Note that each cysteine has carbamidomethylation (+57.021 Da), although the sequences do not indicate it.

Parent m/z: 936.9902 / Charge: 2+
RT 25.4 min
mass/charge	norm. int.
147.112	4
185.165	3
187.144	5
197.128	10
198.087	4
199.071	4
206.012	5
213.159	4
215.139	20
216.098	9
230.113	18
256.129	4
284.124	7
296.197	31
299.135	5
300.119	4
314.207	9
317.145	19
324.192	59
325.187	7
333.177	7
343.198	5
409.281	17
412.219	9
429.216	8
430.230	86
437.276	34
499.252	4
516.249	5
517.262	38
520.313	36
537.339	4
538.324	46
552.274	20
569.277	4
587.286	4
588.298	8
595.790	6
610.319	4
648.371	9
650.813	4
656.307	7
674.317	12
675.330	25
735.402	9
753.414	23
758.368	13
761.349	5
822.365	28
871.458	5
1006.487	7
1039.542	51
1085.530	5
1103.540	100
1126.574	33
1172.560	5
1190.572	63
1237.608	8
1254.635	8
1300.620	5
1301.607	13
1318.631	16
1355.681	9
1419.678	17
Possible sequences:
1. QIVLTQSPAIM[+15.9949]SASPGEK (70%)
2. QIVLTQSPALM[+15.9949]SASPGEK (25%)
Observed mass: 1871.966 Da
Interpreted peaks for the leading candidate:
y1	147.11
y3	333.18
y4	430.23
y5	517.26
y6	588.30
y7	675.33
y8	822.37
y10	1006.49
y11	1103.54
y11^2+	552.27
y12	1190.57
y12^2+	595.79
y13	1318.63
y14	1419.68
y4-18	412.22
y5-18	499.25
y9-64	871.46
y11-64	1039.54
y11-18	1085.53
y12-64	1126.57
y12-18	1172.56
y13-64	1254.64
y13-18	1300.62
y13-17	1301.61
y13-18^2+	650.81
y14-64	1355.68
y15-17^2+	758.37
b3-17	324.19
b4-17	437.28
b5-18	537.34
b5-17	538.32
b7-17	753.41
int. IV-28	185.17
int. LT-28	187.14
int. LT-18	197.13
int. QS-18	198.09
int. IV	213.16
int. LT	215.14
int. QS	216.10
int. TQ	230.11
int. SPA	256.13
int. PGE	284.12
int. VLT-18	296.20
int. TQS-18	299.14
int. VLT	314.21
int. TQS	317.15
int. LTQ-18	325.19
int. LTQ	343.20
int. PAIM[+15.9949]	429.22
int. PAIM[+15.9949]S	516.25
int. PAIM[+15.9949]SA	587.29

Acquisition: Species sampled: Mus musculus. Sample details: genotype: wild type; treatment: IgG control pull-down. Digestion enzyme: trypsin. The spectra come from Q Exactive, and fragmentation was by HCD.